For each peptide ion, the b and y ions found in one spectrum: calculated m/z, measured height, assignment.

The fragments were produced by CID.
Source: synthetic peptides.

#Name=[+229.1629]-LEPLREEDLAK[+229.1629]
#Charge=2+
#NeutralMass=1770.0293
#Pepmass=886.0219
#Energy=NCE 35
│ Ion m/z │ I │ Annotation │
│ 343.2543 │ 5 │ b1 │
│ 376.2757 │ 21 │ y1 │
│ 447.3128 │ 13 │ y2 │
│ 472.2969 │ 16 │ b2 │
│ 545.3087 │ 24 │ y7^2+ │
│ 548.8137 │ 2 │ b7^2+ │
│ 560.3969 │ 75 │ y3 │
│ 569.3496 │ 1 │ b3 │
│ 601.8508 │ 1 │ y8^2+ │
│ 606.3271 │ 10 │ b8^2+ │
│ 650.3771 │ 53 │ y9^2+ │
│ 675.4238 │ 16 │ y4 │
│ 682.4337 │ 1 │ b4 │
│ 698.3877 │ 6 │ b10^2+ │
│ 804.4664 │ 7 │ y5 │
│ 838.5348 │ 8 │ b5 │
│ 967.5774 │ 6 │ b6 │
│ 1089.6101 │ 1 │ y7 │
│ 1096.6200 │ 13 │ b7 │
│ 1211.6470 │ 100 │ b8 │
│ 1299.7469 │ 16 │ y9 │
│ 1324.7310 │ 7 │ b9 │
│ 1395.7681 │ 14 │ b10 │
│ 1428.7896 │ 8 │ y10 │
$$$$

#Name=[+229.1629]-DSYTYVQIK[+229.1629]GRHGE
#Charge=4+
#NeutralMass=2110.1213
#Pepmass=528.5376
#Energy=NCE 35
│ Ion m/z │ I │ Annotation │
│ 205.0819 │ 1 │ y2 │
│ 342.1408 │ 4 │ y3 │
│ 345.1971 │ 1 │ b1 │
│ 385.2262 │ 3 │ y8^3+ │
│ 418.2490 │ 17 │ y9^3+ │
│ 432.2292 │ 4 │ b2 │
│ 456.7643 │ 22 │ y6^2+ │
│ 472.6034 │ 16 │ y10^3+ │
│ 498.2419 │ 2 │ y4 │
│ 506.2860 │ 11 │ y11^3+ │
│ 513.3063 │ 40 │ y7^2+ │
│ 555.2634 │ 6 │ y5 │
│ 560.6404 │ 2 │ y12^3+ │
│ 577.3356 │ 100 │ y8^2+ │
│ 589.6511 │ 1 │ y13^3+ │
│ 590.6699 │ 11 │ b11^3+ │
│ 595.2925 │ 12 │ b3 │
│ 626.8698 │ 64 │ y9^2+ │
│ 636.3561 │ 14 │ b12^3+ │
│ 655.3633 │ 3 │ b13^3+ │
│ 696.3402 │ 21 │ b4 │
│ 708.4015 │ 30 │ y10^2+ │
│ 758.9253 │ 6 │ y11^2+ │
│ 859.4035 │ 25 │ b5 │
│ 958.4719 │ 4 │ b6 │
│ 1086.5305 │ 2 │ b7 │
$$$$

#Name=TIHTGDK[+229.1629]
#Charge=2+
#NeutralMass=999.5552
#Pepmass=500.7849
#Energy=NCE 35
│ Ion m/z │ I │ Annotation │
│ 215.1390 │ 1 │ b2 │
│ 352.1979 │ 21 │ b3 │
│ 376.2757 │ 10 │ y1 │
│ 393.7190 │ 100 │ y5^2+ │
│ 450.2610 │ 3 │ y6^2+ │
│ 453.2456 │ 14 │ b4 │
│ 510.2671 │ 1 │ b5 │
│ 548.3242 │ 29 │ y3 │
│ 625.2940 │ 4 │ b6 │
│ 649.3718 │ 39 │ y4 │
│ 786.4307 │ 6 │ y5 │
$$$$

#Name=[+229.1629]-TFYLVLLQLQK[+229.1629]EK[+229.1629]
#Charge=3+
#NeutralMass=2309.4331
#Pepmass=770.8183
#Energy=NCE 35
│ Ion m/z │ I │ Annotation │
│ 331.2179 │ 14 │ b1 │
│ 376.2757 │ 61 │ y1 │
│ 431.7917 │ 6 │ y3^2+ │
│ 478.2863 │ 22 │ b2 │
│ 495.8210 │ 20 │ y4^2+ │
│ 505.3183 │ 37 │ y2 │
│ 552.3631 │ 31 │ y5^2+ │
│ 616.3923 │ 30 │ y6^2+ │
│ 641.3496 │ 50 │ b3 │
│ 672.9344 │ 59 │ y7^2+ │
│ 729.4764 │ 62 │ y8^2+ │
│ 754.4337 │ 73 │ b4 │
│ 779.0106 │ 15 │ y9^2+ │
│ 835.5527 │ 40 │ y10^2+ │
│ 853.5021 │ 89 │ b5 │
│ 862.5762 │ 41 │ y3 │
│ 903.5683 │ 57 │ b11^2+ │
│ 917.0844 │ 60 │ y11^2+ │
│ 966.5862 │ 82 │ b6 │
│ 968.0896 │ 81 │ b12^2+ │
│ 990.6348 │ 100 │ y4 │
│ 1079.6703 │ 68 │ b7 │
│ 1103.7189 │ 43 │ y5 │
│ 1207.7288 │ 17 │ b8 │
│ 1231.7775 │ 15 │ y6 │
│ 1320.8129 │ 5 │ b9 │
│ 1344.8615 │ 13 │ y7 │
│ 1448.8715 │ 4 │ b10 │
│ 1457.9456 │ 10 │ y8 │
│ 1557.0140 │ 4 │ y9 │
│ 1980.2297 │ 2 │ y12 │
$$$$

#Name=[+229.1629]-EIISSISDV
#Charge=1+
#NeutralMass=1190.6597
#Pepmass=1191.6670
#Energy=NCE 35
│ Ion m/z │ I │ Annotation │
│ 359.2128 │ 6 │ b1 │
│ 472.2969 │ 18 │ b2 │
│ 585.3809 │ 26 │ b3 │
│ 672.4130 │ 19 │ b4 │
│ 759.4450 │ 28 │ b5 │
│ 872.5291 │ 33 │ b6 │
│ 959.5611 │ 24 │ b7 │
│ 1074.5880 │ 100 │ b8 │
$$$$

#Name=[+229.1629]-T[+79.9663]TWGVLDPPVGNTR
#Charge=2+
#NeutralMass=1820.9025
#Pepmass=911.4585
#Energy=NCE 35
│ Ion m/z │ I │ Annotation │
│ 411.1842 │ 2 │ b1 │
│ 447.2310 │ 1 │ y4 │
│ 643.3522 │ 9 │ y6 │
│ 698.3112 │ 2 │ b3 │
│ 740.4050 │ 100 │ y7 │
│ 755.3327 │ 2 │ b4 │
│ 854.4011 │ 7 │ b5 │
│ 855.4319 │ 7 │ y8 │
│ 967.4852 │ 4 │ b6 │
│ 968.5160 │ 3 │ y9 │
│ 1067.5844 │ 4 │ y10 │
│ 1082.5121 │ 66 │ b7 │
│ 1124.6058 │ 2 │ y11 │
│ 1179.5648 │ 4 │ b8 │
│ 1411.7328 │ 2 │ y13 │
$$$$

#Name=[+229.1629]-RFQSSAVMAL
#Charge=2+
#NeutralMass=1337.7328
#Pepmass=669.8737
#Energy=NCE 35
│ Ion m/z │ I │ Annotation │
│ 203.1390 │ 3 │ y2 │
│ 334.1795 │ 2 │ y3 │
│ 386.2713 │ 2 │ b1 │
│ 418.2348 │ 3 │ b5^2+ │
│ 453.7534 │ 21 │ b6^2+ │
│ 503.2876 │ 65 │ b7^2+ │
│ 533.3397 │ 4 │ b2 │
│ 568.8078 │ 93 │ b8^2+ │
│ 591.3171 │ 3 │ y6 │
│ 604.3264 │ 100 │ b9^2+ │
│ 748.4304 │ 2 │ b4 │
│ 835.4623 │ 2 │ b5 │
│ 906.4995 │ 9 │ b6 │
│ 1005.5679 │ 27 │ b7 │
│ 1136.6084 │ 8 │ b8 │
│ 1207.6455 │ 2 │ b9 │
$$$$

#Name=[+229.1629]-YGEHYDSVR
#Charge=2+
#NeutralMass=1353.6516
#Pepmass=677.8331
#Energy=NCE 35
│ Ion m/z │ I │ Annotation │
│ 274.1874 │ 2 │ y2 │
│ 358.6819 │ 7 │ b4^2+ │
│ 361.2194 │ 74 │ y3 │
│ 388.6879 │ 2 │ y6^2+ │
│ 393.2336 │ 9 │ b1 │
│ 440.2136 │ 4 │ b5^2+ │
│ 450.2550 │ 5 │ b2 │
│ 476.2463 │ 4 │ y4 │
│ 481.7200 │ 1 │ y8^2+ │
│ 497.7270 │ 24 │ b6^2+ │
│ 541.2430 │ 18 │ b7^2+ │
│ 579.2976 │ 36 │ b3 │
│ 590.7772 │ 5 │ b8^2+ │
│ 639.3097 │ 9 │ y5 │
│ 716.3565 │ 16 │ b4 │
│ 776.3686 │ 34 │ y6 │
│ 879.4199 │ 6 │ b5 │
│ 905.4112 │ 3 │ y7 │
│ 962.4326 │ 21 │ y8 │
│ 994.4468 │ 100 │ b6 │
│ 1081.4788 │ 6 │ b7 │
│ 1180.5472 │ 14 │ b8 │
$$$$

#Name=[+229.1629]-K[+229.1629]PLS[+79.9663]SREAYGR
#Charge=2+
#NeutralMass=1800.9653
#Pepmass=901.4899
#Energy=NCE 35
│ Ion m/z │ I │ Annotation │
│ 376.1959 │ 3 │ y6^2+ │
│ 395.2037 │ 3 │ y3 │
│ 466.2408 │ 12 │ y4 │
│ 559.7532 │ 17 │ y9^2+ │
│ 587.4281 │ 100 │ b1 │
│ 595.2834 │ 14 │ y5 │
│ 604.3519 │ 2 │ b6^2+ │
│ 608.2795 │ 3 │ y10^2+ │
│ 668.8732 │ 3 │ b7^2+ │
│ 684.4809 │ 5 │ b2 │
│ 704.3917 │ 5 │ b8^2+ │
│ 751.3846 │ 6 │ y6 │
│ 785.9234 │ 15 │ b9^2+ │
│ 797.5649 │ 11 │ b3 │
│ 814.4341 │ 24 │ b10^2+ │
│ 838.4166 │ 68 │ y7 │
│ 964.5633 │ 2 │ b4 │
│ 1005.4150 │ 7 │ y8 │
│ 1118.4990 │ 25 │ y9 │
│ 1207.6964 │ 4 │ b6 │
│ 1215.5518 │ 73 │ y10 │
│ 1336.7390 │ 8 │ b7 │
│ 1407.7761 │ 2 │ b8 │
│ 1570.8395 │ 1 │ b9 │
│ 1627.8610 │ 4 │ b10 │
$$$$

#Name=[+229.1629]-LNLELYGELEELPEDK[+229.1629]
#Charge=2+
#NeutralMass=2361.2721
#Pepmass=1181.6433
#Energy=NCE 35
│ Ion m/z │ I │ Annotation │
│ 343.2543 │ 2 │ b1 │
│ 376.2757 │ 33 │ y1 │
│ 457.2972 │ 13 │ b2 │
│ 491.3027 │ 14 │ y2 │
│ 570.3813 │ 11 │ b3 │
│ 620.3453 │ 2 │ y3 │
│ 699.4238 │ 55 │ b4 │
│ 717.3980 │ 100 │ y4 │
│ 812.5079 │ 46 │ b5 │
│ 830.4821 │ 32 │ y5 │
│ 832.4351 │ 1 │ y12^2+ │
│ 959.5247 │ 21 │ y6 │
│ 975.5712 │ 44 │ b6 │
│ 1032.5928 │ 15 │ b7 │
│ 1088.5673 │ 20 │ y7 │
│ 1161.6353 │ 33 │ b8 │
│ 1201.6514 │ 19 │ y8 │
│ 1274.7194 │ 23 │ b9 │
│ 1330.6940 │ 6 │ y9 │
│ 1387.7155 │ 42 │ y10 │
│ 1403.7620 │ 23 │ b10 │
│ 1532.8046 │ 46 │ b11 │
│ 1550.7787 │ 26 │ y11 │
│ 1645.8887 │ 54 │ b12 │
│ 1663.8628 │ 16 │ y12 │
│ 1792.9054 │ 8 │ y13 │
│ 1871.9840 │ 5 │ b14 │
│ 1905.9895 │ 3 │ y14 │
│ 1987.0109 │ 21 │ b15 │
$$$$

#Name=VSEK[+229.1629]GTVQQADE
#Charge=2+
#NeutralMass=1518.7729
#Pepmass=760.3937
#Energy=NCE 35
│ Ion m/z │ I │ Annotation │
│ 263.0874 │ 2 │ y2 │
│ 316.1503 │ 1 │ b3 │
│ 334.1245 │ 2 │ y3 │
│ 462.1831 │ 9 │ y4 │
│ 465.7765 │ 1 │ b7^2+ │
│ 529.8058 │ 2 │ b8^2+ │
│ 590.2416 │ 23 │ y5 │
│ 593.8351 │ 30 │ b9^2+ │
│ 602.8222 │ 16 │ y9^2+ │
│ 629.3536 │ 41 │ b10^2+ │
│ 667.3435 │ 14 │ y10^2+ │
│ 673.4082 │ 22 │ b4 │
│ 686.8671 │ 100 │ b11^2+ │
│ 689.3101 │ 10 │ y6 │
│ 710.8595 │ 13 │ y11^2+ │
│ 730.4297 │ 12 │ b5 │
│ 790.3577 │ 1 │ y7 │
│ 831.4774 │ 15 │ b6 │
│ 847.3792 │ 6 │ y8 │
│ 930.5458 │ 67 │ b7 │
│ 1058.6044 │ 35 │ b8 │
│ 1186.6630 │ 4 │ b9 │
│ 1257.7001 │ 1 │ b10 │
$$$$

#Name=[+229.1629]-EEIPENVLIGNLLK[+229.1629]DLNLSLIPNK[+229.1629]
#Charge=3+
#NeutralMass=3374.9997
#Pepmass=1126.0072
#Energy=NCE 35
│ Ion m/z │ I │ Annotation │
│ 359.2128 │ 5 │ b1 │
│ 376.2757 │ 14 │ y1 │
│ 488.2554 │ 25 │ b2 │
│ 490.3187 │ 4 │ y2 │
│ 587.3714 │ 100 │ y3 │
│ 601.3395 │ 33 │ b3 │
│ 698.3922 │ 1 │ b4 │
│ 700.4555 │ 18 │ y4 │
│ 813.5396 │ 8 │ y5 │
│ 827.4348 │ 4 │ b5 │
│ 857.0374 │ 7 │ y11^2+ │
│ 900.5716 │ 17 │ y6 │
│ 913.5794 │ 7 │ y12^2+ │
│ 941.4777 │ 9 │ b6 │
│ 970.1215 │ 5 │ y13^2+ │
│ 1011.1060 │ 16 │ b14^2+ │
│ 1013.6556 │ 11 │ y7 │
│ 1027.1429 │ 3 │ y14^2+ │
│ 1040.5461 │ 13 │ b7 │
│ 1055.6537 │ 12 │ y15^2+ │
│ 1068.6195 │ 29 │ b15^2+ │
│ 1112.1957 │ 3 │ y16^2+ │
│ 1127.6986 │ 1 │ y8 │
│ 1153.6302 │ 11 │ b8 │
│ 1168.7377 │ 9 │ y17^2+ │
│ 1182.1830 │ 14 │ b17^2+ │
│ 1218.2719 │ 4 │ y18^2+ │
│ 1238.7250 │ 21 │ b18^2+ │
│ 1240.7826 │ 14 │ y9 │
│ 1266.7142 │ 16 │ b9 │
│ 1275.2933 │ 5 │ y19^2+ │
│ 1282.2410 │ 14 │ b19^2+ │
│ 1323.7357 │ 4 │ b10 │
│ 1338.7831 │ 53 │ b20^2+ │
│ 1339.8147 │ 7 │ y20^2+ │
│ 1355.8096 │ 9 │ y10 │
│ 1388.3411 │ 71 │ y21^2+ │
│ 1395.3251 │ 76 │ b21^2+ │
│ 1437.7787 │ 5 │ b11 │
│ 1443.8514 │ 1 │ b22^2+ │
│ 1444.8831 │ 14 │ y22^2+ │
│ 1500.8729 │ 8 │ b23^2+ │
│ 1509.4044 │ 4 │ y23^2+ │
│ 1550.8628 │ 5 │ b12 │
│ 1663.9468 │ 8 │ b13 │
│ 1713.0675 │ 4 │ y11 │
│ 1826.1515 │ 3 │ y12 │
$$$$